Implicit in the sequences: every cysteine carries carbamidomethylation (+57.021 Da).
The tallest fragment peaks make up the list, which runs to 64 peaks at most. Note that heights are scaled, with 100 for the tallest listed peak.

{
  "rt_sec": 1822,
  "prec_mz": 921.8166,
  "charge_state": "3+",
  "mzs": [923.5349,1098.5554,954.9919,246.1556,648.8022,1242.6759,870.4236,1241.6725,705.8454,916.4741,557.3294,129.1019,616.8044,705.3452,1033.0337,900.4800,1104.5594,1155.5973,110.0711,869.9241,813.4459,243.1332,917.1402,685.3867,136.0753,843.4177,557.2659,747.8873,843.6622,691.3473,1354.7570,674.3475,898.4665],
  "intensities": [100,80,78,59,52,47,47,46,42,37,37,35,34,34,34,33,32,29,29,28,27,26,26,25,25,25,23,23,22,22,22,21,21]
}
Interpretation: ERGVDVLEM[+15.9949]HNLLTDIVQQPEALK
Assignment confidence: 0.90
Elemental formula: C119H199N33O40S
Theoretical neutral mass: 2762.4273 Da
Mass error: +0.2 ppm
Matched intensity: 45%
Backbone bonds with an ion: 9 of 23
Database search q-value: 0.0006
Order not fixed by the main ion series: E1-D5, V6-E8, M9-N11, T14-D15, I16-V17, P20-K24
Peaks accounted for: 557.3294 (y5); 685.3867 (y6); 813.4459 (y7); 1241.6725 (y11); 1354.7570 (y12); 557.2659 (b5); 898.4665 (b8); 648.8022 (b11^2); 705.3452 (b12^2); 869.9241 (b15^2); 129.1019 (y1-H2O); 900.4800 (precursor-CH4SO^3); 110.0711 (immonium H); 705.8454 (b12^2 isotope); 870.4236 (b15^2 isotope); 1242.6759 (y11 isotope)

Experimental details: Sample conditions: material: biological traces on historical clothing; extract: SDS-PAGE single band, trypsin digest. Protein digestion was performed with trypsin. Analysis was carried out on Orbitrap Astral.